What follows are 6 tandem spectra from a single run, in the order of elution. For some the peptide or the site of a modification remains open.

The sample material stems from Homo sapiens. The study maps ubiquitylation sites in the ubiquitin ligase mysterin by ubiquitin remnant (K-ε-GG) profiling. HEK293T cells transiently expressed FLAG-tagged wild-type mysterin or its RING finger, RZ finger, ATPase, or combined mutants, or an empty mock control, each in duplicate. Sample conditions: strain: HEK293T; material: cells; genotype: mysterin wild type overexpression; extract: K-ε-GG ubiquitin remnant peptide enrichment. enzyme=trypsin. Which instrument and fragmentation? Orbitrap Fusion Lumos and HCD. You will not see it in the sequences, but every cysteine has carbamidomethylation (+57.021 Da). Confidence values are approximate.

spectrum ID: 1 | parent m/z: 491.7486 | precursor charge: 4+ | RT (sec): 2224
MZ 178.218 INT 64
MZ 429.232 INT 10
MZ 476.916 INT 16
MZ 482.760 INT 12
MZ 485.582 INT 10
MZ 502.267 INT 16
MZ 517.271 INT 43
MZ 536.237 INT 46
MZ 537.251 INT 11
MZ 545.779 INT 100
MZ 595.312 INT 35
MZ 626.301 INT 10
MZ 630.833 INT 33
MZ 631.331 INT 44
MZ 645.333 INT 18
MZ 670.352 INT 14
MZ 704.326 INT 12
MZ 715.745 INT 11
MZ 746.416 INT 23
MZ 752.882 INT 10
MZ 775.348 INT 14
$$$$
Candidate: DKYEPAAVSEQGDKK(+114.04)GK (tentative, 40%); or DKYEPAAVSEQGDK(+114.04)KGK (tentative, 40%)
These differ only in where the modification sits.
Protein: Sodium/potassium-transporting ATPase subunit alpha-1 (ATP1A1, P05023) | Precursor neutral mass: 1962.965 Da
Annotated peaks under the best match: y7-NH3^2 = 429.232, y13^3 = 476.916, y8^2 = 502.267, b4 = 536.237, y9^2 = 545.779, y10^2 = 595.312, y11^2 = 630.833, y11^2 iso1 = 631.331, b6 = 704.326, y6 = 746.416

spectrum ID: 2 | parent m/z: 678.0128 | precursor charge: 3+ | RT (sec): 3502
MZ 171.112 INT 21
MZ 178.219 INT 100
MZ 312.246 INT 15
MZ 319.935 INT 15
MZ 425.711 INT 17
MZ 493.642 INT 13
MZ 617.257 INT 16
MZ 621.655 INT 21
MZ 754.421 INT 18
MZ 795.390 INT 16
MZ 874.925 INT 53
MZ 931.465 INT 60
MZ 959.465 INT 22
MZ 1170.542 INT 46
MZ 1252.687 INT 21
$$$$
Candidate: AVIK(+114.04)AQHPDYSFGELSR (good, 90%)
Modifications: a diglycine remnant of ubiquitin on K4 | Intensity explained: 43% | Protein: Protein polybromo-1 (PBRM1, Q86U86) | Precursor neutral mass: 2031.017 Da
Annotated peaks: b2 = 171.112, y7 = 795.390, y14^2 = 874.925, y15^2 = 931.465, y10 = 1170.542

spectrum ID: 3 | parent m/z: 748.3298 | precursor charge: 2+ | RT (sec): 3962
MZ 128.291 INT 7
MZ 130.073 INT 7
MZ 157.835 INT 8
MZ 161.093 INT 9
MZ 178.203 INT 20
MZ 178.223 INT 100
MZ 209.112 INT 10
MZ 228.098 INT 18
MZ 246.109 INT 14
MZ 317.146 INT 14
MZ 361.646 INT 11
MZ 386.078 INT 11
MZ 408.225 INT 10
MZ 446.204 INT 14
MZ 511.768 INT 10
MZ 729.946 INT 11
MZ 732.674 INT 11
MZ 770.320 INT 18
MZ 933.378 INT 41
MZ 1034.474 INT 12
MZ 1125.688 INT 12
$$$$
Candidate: TSGAFVYDCSK(+114.04)F (good, 90%)
Modifications: a diglycine remnant of ubiquitin on K11 | Intensity explained: 38% | Protein: Forkhead box protein C1 (FOXC1, Q12948) | Precursor neutral mass: 1494.645 Da
Annotated peaks: a2 = 161.093, b3-H2O = 228.098, b3 = 246.109, b4 = 317.146, y2 = 408.225, b5-H2O = 446.204, y5 = 770.320, y6 = 933.378

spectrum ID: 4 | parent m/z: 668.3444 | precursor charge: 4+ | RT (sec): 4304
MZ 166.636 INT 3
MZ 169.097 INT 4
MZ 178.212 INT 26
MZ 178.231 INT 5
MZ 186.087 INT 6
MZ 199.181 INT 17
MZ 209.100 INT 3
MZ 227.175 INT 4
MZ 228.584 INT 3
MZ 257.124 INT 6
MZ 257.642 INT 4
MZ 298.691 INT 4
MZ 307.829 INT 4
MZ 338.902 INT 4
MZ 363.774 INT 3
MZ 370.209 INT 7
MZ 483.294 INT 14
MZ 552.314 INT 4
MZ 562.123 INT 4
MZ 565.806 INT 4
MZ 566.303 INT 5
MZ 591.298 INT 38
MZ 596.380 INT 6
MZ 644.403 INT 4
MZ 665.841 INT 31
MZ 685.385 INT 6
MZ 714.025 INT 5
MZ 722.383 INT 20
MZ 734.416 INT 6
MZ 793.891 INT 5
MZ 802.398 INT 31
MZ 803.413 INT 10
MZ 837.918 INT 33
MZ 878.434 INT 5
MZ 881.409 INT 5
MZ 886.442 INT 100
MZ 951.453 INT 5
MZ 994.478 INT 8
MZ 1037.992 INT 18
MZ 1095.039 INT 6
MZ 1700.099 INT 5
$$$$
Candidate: IIANALSSEPACLAEIEEDK(+114.04)ARR (firm, 99%)
Modifications: a diglycine remnant of ubiquitin on K20 | Intensity explained: 75% | Protein: DNA-dependent protein kinase catalytic subunit (PRKDC, P78527) | Precursor neutral mass: 2669.348 Da
Annotated peaks: PA internal = 169.097, AN internal = 186.087, a2 = 199.181, b2 = 227.175, ANA internal = 257.124, IANA internal = 370.209, b5 = 483.294, y8^2 = 565.806, y8^2 iso1 = 566.303, y14^3 = 591.298, b6 = 596.380, y4 = 644.403, y10^2 = 665.841, y11^2 = 722.383, y12-NH3^2 = 793.891, y12^2 = 802.398, y13^2 = 837.918, y14^2 = 886.442, y16^2 = 994.478, y17^2 = 1037.992

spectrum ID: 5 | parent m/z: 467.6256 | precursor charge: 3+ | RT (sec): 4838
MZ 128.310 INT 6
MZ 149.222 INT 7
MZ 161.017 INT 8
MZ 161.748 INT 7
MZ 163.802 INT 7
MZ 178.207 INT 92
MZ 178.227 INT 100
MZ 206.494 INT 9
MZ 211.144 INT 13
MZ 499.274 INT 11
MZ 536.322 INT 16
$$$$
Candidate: LPLLSVK(+114.04)FLTR (tentative, 60%)
Precursor neutral mass: 1399.855 Da
Annotated peaks: b2 = 211.144, y4 = 536.322

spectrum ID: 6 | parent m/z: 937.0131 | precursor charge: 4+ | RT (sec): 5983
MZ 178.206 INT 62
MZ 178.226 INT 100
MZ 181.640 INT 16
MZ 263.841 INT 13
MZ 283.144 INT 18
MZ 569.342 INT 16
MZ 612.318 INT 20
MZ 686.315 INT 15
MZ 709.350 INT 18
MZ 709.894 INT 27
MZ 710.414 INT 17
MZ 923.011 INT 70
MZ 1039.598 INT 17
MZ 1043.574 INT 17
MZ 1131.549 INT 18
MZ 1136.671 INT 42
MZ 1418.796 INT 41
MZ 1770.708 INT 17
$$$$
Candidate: ELSLTK(+114.04)EEELLFLQLPDTLPGQPPTQDIKPIK (tentative, 60%)
Precursor neutral mass: 3744.023 Da
Annotated peaks: y13^2 = 709.894, y17^2 = 923.011, y9 = 1039.598, y19^2 = 1043.574, y10 = 1136.671, y13 = 1418.796